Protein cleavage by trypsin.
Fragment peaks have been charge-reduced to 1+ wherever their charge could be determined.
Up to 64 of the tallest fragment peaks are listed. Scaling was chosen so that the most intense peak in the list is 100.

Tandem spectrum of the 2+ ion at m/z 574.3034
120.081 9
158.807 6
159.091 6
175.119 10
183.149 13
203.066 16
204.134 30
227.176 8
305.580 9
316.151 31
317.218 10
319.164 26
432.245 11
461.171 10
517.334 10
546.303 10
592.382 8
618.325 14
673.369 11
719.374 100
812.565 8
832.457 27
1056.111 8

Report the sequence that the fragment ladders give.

With a charge of 2+, the precursor at m/z 574.3034 amounts to 1146.592 Da as a neutral molecule.

The y series is read from the C-terminus and starts from water plus a proton (19.018):
y2 204.134: +185.116 = possibly G + K
y3 319.164: +115.030 = D
y4 432.245: +113.081 = L/I
y5 618.325: +186.080 = W
y6 719.374: +101.049 = T
y7 832.457: +113.083 = L/I
Remaining mass between the last y ion and MH+: 315.14 = residues left unassigned

Take a proton (1.007) as the start and read the b series from the N-terminus:
b2 203.066: +202.059 = possibly A + M, or D + S
b3 316.151: +113.085 = L/I

Result: [202.059]LLTWLD[185.116], incomplete where a mass is shown. L = Leu or Ile.

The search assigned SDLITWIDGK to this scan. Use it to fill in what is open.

SD weighs 202.059, for the gap of 202.059.
GK weighs 185.116, for the gap of 185.116.
Calculated mass 1146.592 Da; observed 1146.592 Da.

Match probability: 0.99
Fragment ions:
ion	m/z
y2 +GK	204.134
y3 +D	319.164
y4 +I	432.245
y5 +W	618.325
y6 +T	719.374
y7 +I	832.457
b2 +SD	203.066
b3 +L	316.151
LI internal	227.176
Imm-W	159.091